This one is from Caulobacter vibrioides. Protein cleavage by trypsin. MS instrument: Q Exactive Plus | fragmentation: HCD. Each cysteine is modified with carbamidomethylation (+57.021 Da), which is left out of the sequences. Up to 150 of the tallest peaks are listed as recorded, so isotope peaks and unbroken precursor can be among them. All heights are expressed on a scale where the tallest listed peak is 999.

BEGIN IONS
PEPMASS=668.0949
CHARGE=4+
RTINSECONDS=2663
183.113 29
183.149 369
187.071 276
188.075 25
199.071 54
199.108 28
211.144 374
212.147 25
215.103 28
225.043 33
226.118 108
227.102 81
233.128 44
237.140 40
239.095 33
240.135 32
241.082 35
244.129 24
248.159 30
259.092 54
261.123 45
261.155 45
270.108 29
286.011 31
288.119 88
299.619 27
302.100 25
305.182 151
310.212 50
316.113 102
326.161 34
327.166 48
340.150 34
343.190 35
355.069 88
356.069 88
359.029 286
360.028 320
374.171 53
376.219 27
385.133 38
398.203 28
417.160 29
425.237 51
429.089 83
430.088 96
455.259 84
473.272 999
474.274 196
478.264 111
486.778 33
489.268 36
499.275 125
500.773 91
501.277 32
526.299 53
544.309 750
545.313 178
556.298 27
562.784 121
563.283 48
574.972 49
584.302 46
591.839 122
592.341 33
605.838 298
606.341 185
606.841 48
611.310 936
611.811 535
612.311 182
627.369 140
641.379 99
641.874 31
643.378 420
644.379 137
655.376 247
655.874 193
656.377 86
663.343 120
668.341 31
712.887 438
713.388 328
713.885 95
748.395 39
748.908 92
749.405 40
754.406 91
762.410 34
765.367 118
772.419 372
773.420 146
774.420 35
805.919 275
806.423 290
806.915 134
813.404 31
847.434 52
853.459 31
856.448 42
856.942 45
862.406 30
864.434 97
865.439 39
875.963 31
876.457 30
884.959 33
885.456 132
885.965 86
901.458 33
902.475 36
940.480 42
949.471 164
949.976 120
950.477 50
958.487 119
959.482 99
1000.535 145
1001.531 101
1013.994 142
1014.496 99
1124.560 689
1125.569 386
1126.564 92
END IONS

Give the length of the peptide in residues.
25 residues.

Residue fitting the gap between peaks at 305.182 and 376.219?
For a gap of 71.037, the match is alanine (A), with residue mass 71.037.

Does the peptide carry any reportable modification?
Modifications to report: none.

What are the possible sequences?
  WRGVKPEFPLVDADTGEEVAPAGTK	0.99

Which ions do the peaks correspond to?
248.16 [y2 +TK]; 305.18 [y3 +G]; 376.22 [y4 +A]; 473.27 [y5 +P]; 237.14 [y5^2]; 544.31 [y6 +A]; 643.38 [y7 +V]; 772.42 [y8 +E]; 901.46 [y9 +E]; 958.49 [y10 +G]; 343.19 [b2 +WR]; 499.28 [b4 +GV]; 627.37 [b5 +K]; 853.46 [b7 +PE]; 1000.54 [b8 +F]; 500.77 [b8^2]; 605.84 [b10^2 +PL]; 655.38 [b11^2 +V]; 712.89 [b12^2 +D]; 748.40 [b13^2 +A]; 805.92 [b14^2 +D]; 856.45 [b15^2 +T]; 884.96 [b16^2 +G]; 949.47 [b17^2 +E]; 1013.99 [b18^2 +E]; 455.26 [y5-18]; 526.30 [y6-18]; 754.41 [y8-18]; 940.48 [y10-18]; 326.16 [b2-17]; 847.43 [b15-18^2]; 875.96 [b16-18^2]; 183.15 [internal PL-28]; 187.07 [internal DA]; 199.11 [internal PE-28]; 211.14 [internal PL]; 215.10 [internal VD]; 226.12 [internal PAG]; 227.10 [internal PE]; 240.14 [internal APA]; 241.08 [internal EE-18]; 259.09 [internal EE]; 270.11 [internal ADT-18]; 288.12 [internal ADT]; 302.10 [internal DAD]; 310.21 [internal PLV]; 316.11 [internal GEE]; 327.17 [internal PAGT]; 374.17 [internal PEF]; 417.16 [internal TGEE]; 425.24 [internal PLVD]; 188.08 [internal DA+i]; 212.15 [internal PL+i]; 474.27 [y5+i]; 501.28 [b8^2+i]; 545.31 [y6+i]; 606.34 [b10^2+i]; 606.84 [b10^2+2i]; 644.38 [y7+i]; 655.87 [b11^2+i]; 656.38 [b11^2+2i]; 713.39 [b12^2+i]; 713.89 [b12^2+2i]; 773.42 [y8+i]; 774.42 [y8+2i]; 806.42 [b14^2+i]; 856.94 [b15^2+i]; 876.46 [b16-18^2+i]; 949.98 [b17^2+i]; 950.48 [b17^2+2i]; 959.48 [y10+i]; 1001.53 [b8+i]; 1014.50 [b18^2+i]